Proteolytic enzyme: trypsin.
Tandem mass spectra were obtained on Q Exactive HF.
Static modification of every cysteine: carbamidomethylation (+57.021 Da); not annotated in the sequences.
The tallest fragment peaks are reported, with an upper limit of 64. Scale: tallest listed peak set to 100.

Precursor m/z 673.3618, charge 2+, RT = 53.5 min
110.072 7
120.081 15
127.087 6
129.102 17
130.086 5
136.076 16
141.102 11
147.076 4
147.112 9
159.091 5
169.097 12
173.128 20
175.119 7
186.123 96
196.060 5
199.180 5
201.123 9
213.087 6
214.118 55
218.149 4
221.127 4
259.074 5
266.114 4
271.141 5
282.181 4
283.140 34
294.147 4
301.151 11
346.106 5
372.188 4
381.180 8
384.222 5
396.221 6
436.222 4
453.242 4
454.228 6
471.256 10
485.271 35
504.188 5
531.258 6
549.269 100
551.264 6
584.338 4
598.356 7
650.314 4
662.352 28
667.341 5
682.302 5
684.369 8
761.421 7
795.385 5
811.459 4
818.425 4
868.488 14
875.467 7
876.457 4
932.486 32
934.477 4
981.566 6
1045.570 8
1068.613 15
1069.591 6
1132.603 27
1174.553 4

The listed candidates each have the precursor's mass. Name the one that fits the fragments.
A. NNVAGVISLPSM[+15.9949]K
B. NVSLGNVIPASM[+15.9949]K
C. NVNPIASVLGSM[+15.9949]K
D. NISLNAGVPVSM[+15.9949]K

Pick B, NVSLGNVIPASM[+15.9949]K.

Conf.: confident, 99%
Peak labels: y1 = 147.11, y2 = 294.15, y3 = 381.18, y5 = 549.27, y6 = 662.35, y7 = 761.42, y8 = 875.47, y9 = 932.49, y10 = 1045.57, y11 = 1132.60, b2 = 214.12, b3 = 301.15, b5 = 471.26, b7 = 684.37, y1-H2O = 129.10, y1-NH3 = 130.09, y5-CH4SO = 485.27, y5-H2O = 531.26, y6-CH4SO = 598.36, y9-CH4SO = 868.49, y10-CH4SO = 981.57, b3-H2O = 283.14, b4-H2O = 396.22, b5-H2O = 453.24, b5-NH3 = 454.23, b7-NH3 = 667.34, a2 = 186.12, int. PA-CO = 141.10, int. PA = 169.10, int. SL-CO = 173.13, int. SL = 201.12, int. GNV = 271.14, int. IPA = 282.18, int. SLGN = 372.19, int. LGNV = 384.22